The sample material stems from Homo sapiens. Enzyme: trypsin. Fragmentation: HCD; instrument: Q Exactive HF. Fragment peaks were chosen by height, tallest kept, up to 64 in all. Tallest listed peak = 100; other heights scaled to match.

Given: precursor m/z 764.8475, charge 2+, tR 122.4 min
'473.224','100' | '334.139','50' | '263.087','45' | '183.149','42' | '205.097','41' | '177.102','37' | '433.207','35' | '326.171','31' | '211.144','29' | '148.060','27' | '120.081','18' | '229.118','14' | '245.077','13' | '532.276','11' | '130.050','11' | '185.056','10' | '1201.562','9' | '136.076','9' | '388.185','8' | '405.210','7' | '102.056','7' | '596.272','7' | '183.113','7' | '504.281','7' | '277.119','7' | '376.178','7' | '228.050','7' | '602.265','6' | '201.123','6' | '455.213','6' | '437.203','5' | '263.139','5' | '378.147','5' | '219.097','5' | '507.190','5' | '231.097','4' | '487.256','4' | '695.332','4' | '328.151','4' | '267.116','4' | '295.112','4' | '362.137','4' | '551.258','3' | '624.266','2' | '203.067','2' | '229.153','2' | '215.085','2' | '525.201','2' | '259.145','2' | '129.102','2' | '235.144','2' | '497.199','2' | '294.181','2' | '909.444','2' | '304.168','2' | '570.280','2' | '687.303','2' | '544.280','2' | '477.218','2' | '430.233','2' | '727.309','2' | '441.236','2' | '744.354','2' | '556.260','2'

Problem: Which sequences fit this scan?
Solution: GFEVVYMTEPIDE
Confidence in the match: 0.99
Alternative assignments: nothing close

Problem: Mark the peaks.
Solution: 148.06 y1, 263.09 y2, 473.22 y4, 602.27 y5, 205.10 b2, 334.14 b3, 433.21 b4, 532.28 b5, 130.05 y1-H2O, 245.08 y2-H2O, 455.21 y4-H2O, 177.10 a2, 405.21 a4, 504.28 a5, 183.15 int. PI-CO, 201.12 int. EV-CO, 211.14 int. PI, 229.12 int. EV, 231.10 int. TE, 235.14 int. VY-CO, 263.14 int. VY, 267.12 int. YM-CO, 277.12 int. FE, 295.11 int. YM, 326.17 int. PID, 328.15 int. TEP, 362.14 int. MTE, 441.24 int. TEPI, 525.20 int. YMTE, 102.06 E immonium, 120.08 F immonium, 136.08 Y immonium

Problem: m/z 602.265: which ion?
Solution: Peak m/z 602.265 -> y5: the last 5 residues (EPIDE), charge 1+.

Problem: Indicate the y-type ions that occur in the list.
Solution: y1, y2, y4 and y5.

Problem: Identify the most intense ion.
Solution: Peak m/z 473.224 -> y4: the last 4 residues (PIDE), charge 1+.

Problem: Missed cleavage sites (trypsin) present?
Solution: No missed cleavages.